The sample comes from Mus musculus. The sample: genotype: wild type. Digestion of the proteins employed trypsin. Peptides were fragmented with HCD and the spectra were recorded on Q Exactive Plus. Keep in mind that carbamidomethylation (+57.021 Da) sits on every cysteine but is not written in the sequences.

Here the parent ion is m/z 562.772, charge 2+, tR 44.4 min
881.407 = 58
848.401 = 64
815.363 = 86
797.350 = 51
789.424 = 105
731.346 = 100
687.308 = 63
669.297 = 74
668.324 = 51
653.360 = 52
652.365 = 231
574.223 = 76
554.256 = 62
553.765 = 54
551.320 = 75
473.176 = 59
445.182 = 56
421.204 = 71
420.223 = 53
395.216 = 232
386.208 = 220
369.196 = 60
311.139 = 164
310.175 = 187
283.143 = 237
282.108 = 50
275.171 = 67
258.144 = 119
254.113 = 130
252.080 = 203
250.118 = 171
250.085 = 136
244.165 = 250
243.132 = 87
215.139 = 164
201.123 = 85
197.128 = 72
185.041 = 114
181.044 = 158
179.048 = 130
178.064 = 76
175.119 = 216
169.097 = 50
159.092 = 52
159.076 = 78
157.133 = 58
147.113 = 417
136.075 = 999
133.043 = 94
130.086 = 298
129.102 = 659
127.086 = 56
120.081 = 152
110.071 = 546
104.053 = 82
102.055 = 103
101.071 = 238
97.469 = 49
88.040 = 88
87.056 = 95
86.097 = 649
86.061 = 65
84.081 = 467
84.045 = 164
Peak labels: 84.05 [Imm-Q-NH3]; 84.08 [Imm-K-NH3]; 86.10 [Imm-L/I]; 88.04 [a1]; 101.07 [Imm-Q]; 110.07 [Imm-H]; 129.10 [y1-H2O]; 130.09 [y1-NH3]; 136.08 [Imm-Y]; 147.11 [y1]; 197.13 [internal-TL-H2O]; 215.14 [internal-TL]; 310.18 [y2]; 386.21 [y6-H2O++]; 395.22 [y6++]; 420.22 [y3-H2O]; 421.20 [y3-NH3]; 445.18 [a4]; 473.18 [b4]; 551.32 [y4]; 553.77 [p-H2O++]; 554.26 [p-NH3++]; 574.22 [b5]; 652.37 [y5]; 669.30 [b6-H2O]; 687.31 [b6]; 789.42 [y6]; 797.35 [b7-H2O]; 815.36 [b7]
Proposed peptide: DGYHTLQYK
Confidence: 0.99
Modifications: none
Theoretical neutral mass: 1123.5298 Da
Bond coverage: 6 of 8
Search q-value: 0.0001
Observed mass: 1123.529 Da
Order taken from the database: D1-Y3